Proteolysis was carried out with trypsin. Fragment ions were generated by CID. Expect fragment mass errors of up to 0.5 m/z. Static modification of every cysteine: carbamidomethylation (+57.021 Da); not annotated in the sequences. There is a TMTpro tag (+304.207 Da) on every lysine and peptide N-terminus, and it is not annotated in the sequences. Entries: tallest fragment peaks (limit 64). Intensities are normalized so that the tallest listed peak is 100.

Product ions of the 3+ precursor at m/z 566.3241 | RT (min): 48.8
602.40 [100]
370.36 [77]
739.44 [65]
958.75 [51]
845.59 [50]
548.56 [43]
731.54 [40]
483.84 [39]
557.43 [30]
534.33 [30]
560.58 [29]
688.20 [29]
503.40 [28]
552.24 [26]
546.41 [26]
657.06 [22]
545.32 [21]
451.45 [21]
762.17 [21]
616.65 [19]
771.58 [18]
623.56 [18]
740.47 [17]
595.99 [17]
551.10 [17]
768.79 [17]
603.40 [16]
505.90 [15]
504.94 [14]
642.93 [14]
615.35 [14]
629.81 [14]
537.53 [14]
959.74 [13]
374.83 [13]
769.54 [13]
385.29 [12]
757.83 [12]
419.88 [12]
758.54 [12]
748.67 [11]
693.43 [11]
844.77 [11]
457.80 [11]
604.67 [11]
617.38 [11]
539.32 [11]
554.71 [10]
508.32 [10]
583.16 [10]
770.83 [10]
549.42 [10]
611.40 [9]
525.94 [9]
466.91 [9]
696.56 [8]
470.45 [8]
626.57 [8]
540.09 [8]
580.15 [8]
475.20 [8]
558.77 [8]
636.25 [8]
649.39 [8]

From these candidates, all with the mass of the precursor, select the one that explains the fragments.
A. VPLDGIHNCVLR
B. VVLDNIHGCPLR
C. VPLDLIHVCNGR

B, which is VVLDNIHGCPLR.

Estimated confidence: almost certain, 99%
Annotation: 602.40 = y5; 370.36 = y6^2; 739.44 = y6; 958.75 = b6; 845.59 = b5; 548.56 = b7^2; 731.54 = b4; 483.84 = y8^2; 503.40 = b2; 657.06 = b9^2; 545.32 = y4; 762.17 = b11^2; 740.47 = y6 isotope; 603.40 = y5 isotope; 959.74 = b6 isotope; 385.29 = y3